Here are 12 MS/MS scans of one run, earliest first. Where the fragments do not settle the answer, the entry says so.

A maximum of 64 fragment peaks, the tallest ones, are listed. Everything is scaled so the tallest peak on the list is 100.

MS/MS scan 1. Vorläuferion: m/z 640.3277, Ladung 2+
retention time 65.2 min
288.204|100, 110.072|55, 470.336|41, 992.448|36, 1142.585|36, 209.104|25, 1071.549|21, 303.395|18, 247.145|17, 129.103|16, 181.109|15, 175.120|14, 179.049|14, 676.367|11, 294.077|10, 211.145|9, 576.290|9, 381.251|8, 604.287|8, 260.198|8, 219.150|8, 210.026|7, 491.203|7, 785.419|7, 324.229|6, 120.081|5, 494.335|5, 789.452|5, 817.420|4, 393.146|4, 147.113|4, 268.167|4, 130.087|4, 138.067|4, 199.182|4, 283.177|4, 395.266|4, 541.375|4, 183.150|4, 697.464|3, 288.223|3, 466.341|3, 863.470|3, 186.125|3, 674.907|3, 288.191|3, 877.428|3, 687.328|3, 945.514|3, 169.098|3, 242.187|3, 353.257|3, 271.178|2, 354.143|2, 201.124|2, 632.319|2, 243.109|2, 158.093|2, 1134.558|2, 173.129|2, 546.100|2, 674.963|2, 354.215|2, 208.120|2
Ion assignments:
* 110.072 = immonium H
* 158.093 = y1-NH3
* 175.120 = y1
* 181.109 = a2
* 209.104 = b2
* 271.178 = y2-NH3
* 288.204 = y2
* 354.143 = AN[-17.0265]GQ internal
* 491.203 = b5
* 576.290 = a6
* 604.287 = b6
* 676.367 = y6
* 687.328 = b7-H2O
* 789.452 = y7
* 877.428 = b9
* 992.448 = b10
* 1071.549 = y10
* 1142.585 = y11
Call: HAN[-17.0265]GQITTADLR 65%; else HANGQ[-17.0265]ITTADLR 10%
The doubt is over which residue is modified.

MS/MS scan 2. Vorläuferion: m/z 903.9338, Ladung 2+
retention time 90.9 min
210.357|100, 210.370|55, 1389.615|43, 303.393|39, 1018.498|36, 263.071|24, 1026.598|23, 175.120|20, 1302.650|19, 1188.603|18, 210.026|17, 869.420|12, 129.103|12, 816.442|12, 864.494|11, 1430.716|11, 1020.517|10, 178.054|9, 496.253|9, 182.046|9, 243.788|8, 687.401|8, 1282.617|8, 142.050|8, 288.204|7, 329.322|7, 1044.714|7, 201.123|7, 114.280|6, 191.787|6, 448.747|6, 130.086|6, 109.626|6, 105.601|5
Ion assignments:
* 175.120 = y1
* 263.071 = b2
* 288.204 = y2
* 687.401 = y5
* 816.442 = y6
* 1018.498 = y8
* 1188.603 = y10
* 1302.650 = y11
* 1430.716 = y13
Call: DM[+15.9949]LGANGISDEYHVIR as its M+1 isotope 99%
Mods: oxidation on M2
Elemental formula: C76H120N22O27S
Calculated mass: 1804.8414 Da
Intensity explained: 27%
Organism: Drosophila melanogaster
Residues whose order the peaks leave open: D1-M2, G4-A5, G7-I8, S9-D10, Y12-V14

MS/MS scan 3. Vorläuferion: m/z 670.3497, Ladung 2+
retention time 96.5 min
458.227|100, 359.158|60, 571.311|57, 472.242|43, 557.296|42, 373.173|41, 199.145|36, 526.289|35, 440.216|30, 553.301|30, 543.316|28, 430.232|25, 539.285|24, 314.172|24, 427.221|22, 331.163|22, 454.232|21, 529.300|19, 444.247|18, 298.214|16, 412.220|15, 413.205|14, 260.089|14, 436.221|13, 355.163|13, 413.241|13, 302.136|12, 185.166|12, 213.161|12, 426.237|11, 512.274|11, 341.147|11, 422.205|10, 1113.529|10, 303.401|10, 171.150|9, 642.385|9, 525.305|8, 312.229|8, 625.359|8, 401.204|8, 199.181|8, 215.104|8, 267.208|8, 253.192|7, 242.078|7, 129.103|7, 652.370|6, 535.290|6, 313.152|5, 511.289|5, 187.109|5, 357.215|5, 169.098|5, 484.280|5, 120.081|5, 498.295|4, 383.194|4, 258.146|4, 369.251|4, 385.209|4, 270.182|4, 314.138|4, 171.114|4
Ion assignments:
* 129.103 = y1-H2O
* 187.109 = y2-NH3
* 199.181 = a2
* 498.295 = y5-NH3
* 1113.529 = y10
Call: ILDTC[+57.0215]SLPLTGK plus a sodium ion in place of a proton (+21.982 Da), site not determined 40%

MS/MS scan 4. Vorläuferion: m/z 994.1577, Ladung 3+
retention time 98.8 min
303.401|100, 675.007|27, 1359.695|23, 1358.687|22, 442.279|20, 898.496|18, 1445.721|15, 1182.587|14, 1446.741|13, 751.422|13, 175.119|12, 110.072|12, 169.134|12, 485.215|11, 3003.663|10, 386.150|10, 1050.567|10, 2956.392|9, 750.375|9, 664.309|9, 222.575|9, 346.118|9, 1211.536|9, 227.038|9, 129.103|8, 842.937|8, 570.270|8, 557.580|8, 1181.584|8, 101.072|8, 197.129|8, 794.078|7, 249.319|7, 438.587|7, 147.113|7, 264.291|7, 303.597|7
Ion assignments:
* 101.072 = immonium Q
* 110.072 = immonium H
* 169.134 = a2
* 175.119 = y1
* 197.129 = b2
* 386.150 = PC[+57.0215]GA internal
* 442.279 = y4
* 485.215 = b5
* 751.422 = y7
* 898.496 = y8
* 1182.587 = b12
* 1358.687 = y12
* 1359.695 = y12 M+1
* 1445.721 = y13
Call: VPC[+57.0215]GAVGHGALYHSQSPEAYFAHTPGLR as its M+1 isotope 90%
Mods: carbamidomethylation on C3
Elemental formula: C133H195N39O38S
Calculated mass: 2978.4246 Da
Intensity explained: 39%
Residues whose order the peaks leave open: V1-P2, C3-A5, V6-Y12, H13-Q15, P17-Y20, A22-T24, P25-L27

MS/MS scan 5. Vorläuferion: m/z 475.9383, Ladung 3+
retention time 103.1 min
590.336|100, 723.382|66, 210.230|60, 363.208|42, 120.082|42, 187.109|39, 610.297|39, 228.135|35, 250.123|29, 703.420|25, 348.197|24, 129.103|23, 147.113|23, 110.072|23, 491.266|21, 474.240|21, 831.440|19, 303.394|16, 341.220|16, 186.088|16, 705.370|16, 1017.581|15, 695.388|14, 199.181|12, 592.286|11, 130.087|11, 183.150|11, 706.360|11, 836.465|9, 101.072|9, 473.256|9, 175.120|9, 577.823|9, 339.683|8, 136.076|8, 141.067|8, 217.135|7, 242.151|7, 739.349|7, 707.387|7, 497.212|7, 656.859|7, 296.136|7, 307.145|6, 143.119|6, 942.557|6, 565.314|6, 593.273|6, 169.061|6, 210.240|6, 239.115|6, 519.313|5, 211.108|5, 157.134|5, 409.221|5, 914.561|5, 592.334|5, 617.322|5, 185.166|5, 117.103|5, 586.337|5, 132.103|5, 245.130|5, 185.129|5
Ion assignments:
* 101.072 = immonium Q
* 110.072 = immonium H
* 129.103 = y1-H2O
* 130.087 = y1-NH3
* 143.119 = a2
* 147.113 = y1
* 228.135 = NL internal
* 239.115 = TH internal
* 242.151 = QL internal
* 250.123 = y2
* 296.136 = GTH internal
* 341.220 = NLI internal
* 363.208 = y3
* 409.221 = b4
* 473.256 = y4-H2O
* 474.240 = y4-NH3
* 491.266 = y4
* 577.823 = y10++
* 590.336 = y5
* 592.286 = b6-H2O
* 593.273 = b6-NH3
* 610.297 = b6
* 656.859 = y12++
* 695.388 = a7
* 703.420 = y6
* 705.370 = b7-H2O
* 706.360 = b7-NH3
* 723.382 = b7
* 836.465 = b8
* 1017.581 = y9
Call: IGTHSNLIVQLCK 99%
Mods: none
Elemental formula: C62H108N18O18S
Calculated mass: 1424.7810 Da
Intensity explained: 61%
Organism: Drosophila melanogaster
Residues whose order the peaks leave open: G2-T3, S5-N6

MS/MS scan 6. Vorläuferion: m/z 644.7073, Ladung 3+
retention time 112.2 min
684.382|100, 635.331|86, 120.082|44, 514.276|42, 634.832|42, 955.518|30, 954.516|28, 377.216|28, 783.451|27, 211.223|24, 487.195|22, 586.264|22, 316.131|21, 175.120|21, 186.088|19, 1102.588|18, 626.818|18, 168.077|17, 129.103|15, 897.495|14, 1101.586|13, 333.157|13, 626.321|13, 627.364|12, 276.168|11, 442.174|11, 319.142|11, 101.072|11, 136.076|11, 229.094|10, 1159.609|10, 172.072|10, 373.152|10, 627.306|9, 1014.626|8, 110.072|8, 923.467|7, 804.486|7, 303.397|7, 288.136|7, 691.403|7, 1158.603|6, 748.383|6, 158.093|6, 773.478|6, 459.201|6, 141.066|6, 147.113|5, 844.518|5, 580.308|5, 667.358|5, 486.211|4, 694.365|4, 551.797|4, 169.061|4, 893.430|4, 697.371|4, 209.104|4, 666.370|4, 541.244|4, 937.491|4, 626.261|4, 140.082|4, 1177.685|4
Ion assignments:
* 101.072 = immonium Q
* 129.103 = y1-H2O
* 136.076 = immonium Y
* 147.113 = y1
* 172.072 = b2
* 229.094 = b3
* 691.403 = y6
* 804.486 = y7
* 1014.626 = y9
* 1177.685 = y10
Call: NGGVGQLKYPLLSDLTKK as its M+1 isotope 90%
Mods: none
Elemental formula: C87H147N23O26
Calculated mass: 1930.0888 Da
Intensity explained: 9%
Organism: Drosophila melanogaster
Residues whose order the peaks leave open: N1-G2, V4-K8, P10-L11, S13-K17

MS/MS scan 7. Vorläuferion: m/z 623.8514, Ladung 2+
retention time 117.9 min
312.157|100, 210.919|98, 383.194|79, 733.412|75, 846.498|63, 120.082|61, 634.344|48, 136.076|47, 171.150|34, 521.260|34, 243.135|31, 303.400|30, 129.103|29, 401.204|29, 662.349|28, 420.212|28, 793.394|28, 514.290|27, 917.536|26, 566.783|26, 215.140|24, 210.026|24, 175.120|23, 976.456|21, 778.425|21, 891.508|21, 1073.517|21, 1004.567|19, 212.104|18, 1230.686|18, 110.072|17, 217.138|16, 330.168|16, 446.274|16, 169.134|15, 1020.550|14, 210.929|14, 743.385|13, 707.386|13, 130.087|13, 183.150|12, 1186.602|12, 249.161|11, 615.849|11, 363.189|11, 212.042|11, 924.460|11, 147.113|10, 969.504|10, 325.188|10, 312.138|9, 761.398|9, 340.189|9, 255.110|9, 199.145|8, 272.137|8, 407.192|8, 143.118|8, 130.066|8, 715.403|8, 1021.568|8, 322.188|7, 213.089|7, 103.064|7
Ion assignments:
* 129.103 = y1-H2O
* 130.087 = y1-NH3
* 147.113 = y1
* 215.140 = a2
* 243.135 = b2
* 312.157 = b3-H2O
* 330.168 = b3
* 363.189 = y3
* 383.194 = b4-H2O
* 401.204 = b4
* 420.212 = y4
* 514.290 = b5
* 521.260 = y5
* 634.344 = y6
* 715.403 = y7-H2O
* 733.412 = y7
* 846.498 = y8
* 917.536 = y9
* 1004.567 = y10
Call: [+27.9949]-TISAIVLTGSEK 90%
Mods: formylation on the N-terminus
Elemental formula: C54H95N13O20
Calculated mass: 1245.6816 Da
Intensity explained: 45%
Organism: Drosophila melanogaster
Residues whose order the peaks leave open: T1-I2, S10-E11

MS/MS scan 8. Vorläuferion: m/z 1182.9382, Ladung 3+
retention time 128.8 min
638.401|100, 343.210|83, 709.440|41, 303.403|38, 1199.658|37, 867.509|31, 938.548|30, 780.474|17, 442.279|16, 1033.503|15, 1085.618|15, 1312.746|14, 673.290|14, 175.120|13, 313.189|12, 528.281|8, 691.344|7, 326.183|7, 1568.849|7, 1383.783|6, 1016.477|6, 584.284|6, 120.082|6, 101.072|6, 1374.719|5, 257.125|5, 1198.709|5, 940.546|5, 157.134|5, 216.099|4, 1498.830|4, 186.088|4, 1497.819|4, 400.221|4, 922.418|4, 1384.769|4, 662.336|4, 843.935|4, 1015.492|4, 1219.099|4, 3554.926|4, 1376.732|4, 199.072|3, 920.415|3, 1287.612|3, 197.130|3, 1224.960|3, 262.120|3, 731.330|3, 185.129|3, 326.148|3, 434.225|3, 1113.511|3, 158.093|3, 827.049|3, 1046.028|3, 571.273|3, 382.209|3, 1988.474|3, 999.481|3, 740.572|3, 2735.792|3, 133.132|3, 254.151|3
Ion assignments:
* 101.072 = immonium Q
* 120.082 = immonium F
* 157.134 = a2
* 158.093 = y1-NH3
* 175.120 = y1
* 185.129 = b2
* 186.088 = AN internal
* 197.130 = PV internal
* 216.099 = QS internal
* 257.125 = ANA internal
* 262.120 = NF internal
* 313.189 = b3
* 326.183 = y3-NH3
* 343.210 = y3
* 382.209 = b4-H2O
* 400.221 = b4
* 442.279 = y4
* 528.281 = b5
* 638.401 = y6
* 691.344 = b6
* 709.440 = y7
* 780.474 = y8
* 867.509 = y9
* 920.415 = b8
* 938.548 = y10
* 1015.492 = b9-H2O
* 1016.477 = b9-NH3
* 1033.503 = b9
* 1085.618 = y11
* 1199.658 = y12
* 1312.746 = y13
* 1383.783 = y14
* 1497.819 = y15
* 1498.830 = y15 M+1
* 1568.849 = y16
Call: AIQSQYDNLGGSSQSINGGVANAINFASAAPVVPAR as its M+2 isotope 75%; else AIQSQYDNLGGSSQSIN[+0.9840]GGVANAINFASAAPVVPAR as its M+1 isotope 25%
The extra dalton could be deamidation or an isotope peak.
Organism: Drosophila melanogaster

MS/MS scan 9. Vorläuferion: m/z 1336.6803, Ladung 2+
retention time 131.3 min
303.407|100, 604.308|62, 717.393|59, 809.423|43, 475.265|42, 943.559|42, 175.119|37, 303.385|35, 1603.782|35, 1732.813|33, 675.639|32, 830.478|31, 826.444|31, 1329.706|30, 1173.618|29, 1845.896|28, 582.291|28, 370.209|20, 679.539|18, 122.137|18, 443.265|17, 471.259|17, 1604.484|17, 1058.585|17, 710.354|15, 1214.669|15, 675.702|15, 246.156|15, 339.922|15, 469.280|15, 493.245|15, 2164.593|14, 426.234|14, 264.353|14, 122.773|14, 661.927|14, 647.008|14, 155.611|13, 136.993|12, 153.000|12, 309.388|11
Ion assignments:
* 175.119 = y1
* 246.156 = y2
* 370.209 = LGAQ internal
* 443.265 = a5
* 471.259 = b5
* 475.265 = y4
* 582.291 = b7-NH3
* 604.308 = y5
* 710.354 = b8-NH3
* 717.393 = y6
* 809.423 = b9-NH3
* 826.444 = b9
* 830.478 = y7
* 943.559 = y8
* 1058.585 = y9
* 1173.618 = y10
* 1329.706 = y12
* 1603.782 = y14
* 1732.813 = y15
* 1845.896 = y16
Call: AATNLGAQVIENC[+57.0215]GVDDLLLEQTAR as its M+1 isotope 99%
Mods: carbamidomethylation on C13
Elemental formula: C111H187N33O41S
Calculated mass: 2670.3283 Da
Intensity explained: 60%
Residues whose order the peaks leave open: A1-L5, G6-V9, N12-C13, G14-V15, Q22-T23

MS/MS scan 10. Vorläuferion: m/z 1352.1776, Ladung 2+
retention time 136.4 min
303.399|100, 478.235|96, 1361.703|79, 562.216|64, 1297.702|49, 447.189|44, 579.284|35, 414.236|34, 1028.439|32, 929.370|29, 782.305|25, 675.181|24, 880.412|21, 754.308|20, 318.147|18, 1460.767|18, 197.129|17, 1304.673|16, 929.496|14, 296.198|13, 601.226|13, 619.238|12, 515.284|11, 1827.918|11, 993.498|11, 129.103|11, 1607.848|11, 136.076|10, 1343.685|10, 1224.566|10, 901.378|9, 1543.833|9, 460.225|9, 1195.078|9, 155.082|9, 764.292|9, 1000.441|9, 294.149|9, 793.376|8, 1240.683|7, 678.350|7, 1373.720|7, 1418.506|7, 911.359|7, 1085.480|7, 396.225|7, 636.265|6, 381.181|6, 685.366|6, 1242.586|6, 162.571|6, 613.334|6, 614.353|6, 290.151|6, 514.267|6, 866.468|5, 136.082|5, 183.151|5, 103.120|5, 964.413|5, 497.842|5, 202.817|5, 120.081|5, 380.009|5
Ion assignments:
* 120.081 = immonium F
* 129.103 = y1-H2O
* 136.076 = immonium Y
* 197.129 = b2-H2O
* 294.149 = y2
* 296.198 = b3-H2O
* 318.147 = PGY internal
* 381.181 = y3
* 414.236 = y4-CH4SO
* 447.189 = PGYE internal
* 460.225 = y4-H2O
* 478.235 = y4
* 515.284 = y5-CH4SO
* 562.216 = PGYED internal
* 579.284 = y5
* 613.334 = b6-H2O
* 614.353 = y6-CH4SO
* 619.238 = PGYEDG internal
* 678.350 = y6
* 793.376 = y7
* 880.412 = y8
* 929.496 = y9-CH4SO
* 993.498 = y9
* 1195.078 = y22++
* 1224.566 = b11-H2O
* 1240.683 = y12-CH4SO
* 1242.586 = b11
* 1297.702 = y13-CH4SO
* 1304.673 = y12
* 1343.685 = y13-H2O
* 1361.703 = y13
* 1460.767 = y14
* 1543.833 = y15-CH4SO
* 1607.848 = y15
* 1827.918 = y17
Call: ITVPGYEDGYFVGPTILSDVTPSM[+15.9949]K as its M+1 isotope 99%
Mods: oxidation on M24
Elemental formula: C123H188N26O40S
Calculated mass: 2701.3197 Da
Intensity explained: 65%
Residues whose order the peaks leave open: I1-V3, P4-D8, G9-Y10, P14-I16, M24-K25

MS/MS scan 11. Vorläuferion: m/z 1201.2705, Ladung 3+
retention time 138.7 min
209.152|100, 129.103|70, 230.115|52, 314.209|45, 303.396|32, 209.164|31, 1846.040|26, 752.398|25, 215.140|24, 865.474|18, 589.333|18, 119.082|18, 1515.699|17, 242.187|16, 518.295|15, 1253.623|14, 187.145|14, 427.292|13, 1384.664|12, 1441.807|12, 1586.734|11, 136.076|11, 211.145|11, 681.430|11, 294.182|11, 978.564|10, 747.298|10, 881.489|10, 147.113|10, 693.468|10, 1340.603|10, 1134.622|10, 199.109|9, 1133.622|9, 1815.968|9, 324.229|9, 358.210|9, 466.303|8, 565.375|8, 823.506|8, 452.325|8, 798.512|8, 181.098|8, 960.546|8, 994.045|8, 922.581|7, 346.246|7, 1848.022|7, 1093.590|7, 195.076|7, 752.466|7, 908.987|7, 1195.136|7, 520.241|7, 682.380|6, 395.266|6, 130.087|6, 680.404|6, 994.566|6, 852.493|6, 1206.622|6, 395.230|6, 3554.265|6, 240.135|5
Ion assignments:
* 129.103 = y1-H2O
* 130.087 = y1-NH3
* 136.076 = immonium Y
* 147.113 = y1
* 230.115 = b2
* 324.229 = PII internal
* 346.246 = y3
* 358.210 = b3
* 395.266 = PIIA internal
* 452.325 = KPII internal
* 466.303 = PIIAA internal
* 518.295 = y5
* 565.375 = PIIAAV internal
* 589.333 = y6
* 681.430 = b6
* 752.398 = y7
* 752.466 = b7
* 823.506 = b8
* 865.474 = y8
* 922.581 = b9
* 960.546 = y9-H2O
* 978.564 = y9
* 1093.590 = y10
* 1253.623 = y11
* 1384.664 = y12
* 1441.807 = b14
* 1515.699 = y13
* 1586.734 = y14
Call: TQKPIIAAVN[+0.9840]GYALGGGC[+57.0215]ELAMMC[+57.0215]DIIYAGDKAK as its M+1 isotope 65%; else TQKPIIAAVNGYALGGGC[+57.0215]ELAMMC[+57.0215]DIIYAGDKAK as its M+2 isotope 25%
The extra dalton could be deamidation or an isotope peak.
Organism: Drosophila melanogaster

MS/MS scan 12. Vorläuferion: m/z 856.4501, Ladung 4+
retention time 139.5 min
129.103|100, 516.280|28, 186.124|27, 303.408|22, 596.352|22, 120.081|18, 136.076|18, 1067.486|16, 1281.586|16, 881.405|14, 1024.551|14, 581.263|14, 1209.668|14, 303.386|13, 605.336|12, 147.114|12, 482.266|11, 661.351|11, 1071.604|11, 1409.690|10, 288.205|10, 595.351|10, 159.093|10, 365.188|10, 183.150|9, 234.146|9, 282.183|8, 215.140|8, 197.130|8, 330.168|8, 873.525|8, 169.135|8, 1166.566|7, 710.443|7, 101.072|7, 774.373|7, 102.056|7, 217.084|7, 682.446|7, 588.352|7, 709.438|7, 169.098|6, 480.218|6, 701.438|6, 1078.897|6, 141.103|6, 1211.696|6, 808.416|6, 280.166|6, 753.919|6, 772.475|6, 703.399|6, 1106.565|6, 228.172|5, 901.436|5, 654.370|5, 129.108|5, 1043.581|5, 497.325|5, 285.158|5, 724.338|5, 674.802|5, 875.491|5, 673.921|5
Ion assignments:
* 102.056 = immonium E
* 129.103 = y1-H2O
* 136.076 = immonium Y
* 147.114 = y1
* 159.093 = immonium W
* 169.098 = b2-NH3
* 186.124 = b2
* 234.146 = y2
* 365.188 = y3
* 480.218 = y4
* 581.263 = y5
* 605.336 = b12++
* 682.446 = b7
* 703.399 = b14++
* 753.919 = b15++
* 881.405 = y8
* 1067.486 = y9
* 1078.897 = y29+++
* 1166.566 = y10
* 1209.668 = b12
* 1281.586 = y11
* 1409.690 = y12
Call: GKGAVLRPSLDDPVTIEYVKDVWSNVTDMSK as its M+3 isotope 99%
Mods: none
Elemental formula: C151H243N39O49S
Calculated mass: 3418.7443 Da
Intensity explained: 47%
Organism: Drosophila melanogaster
Residues whose order the peaks leave open: G1-K2, G3-R7, P8-D12, P13-V14, I16-V19, S24-V26

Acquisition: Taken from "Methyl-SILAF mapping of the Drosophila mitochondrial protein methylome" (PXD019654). Species of origin: Drosophila melanogaster. Peptides were produced with trypsin as the protease. Ions fragmented via HCD.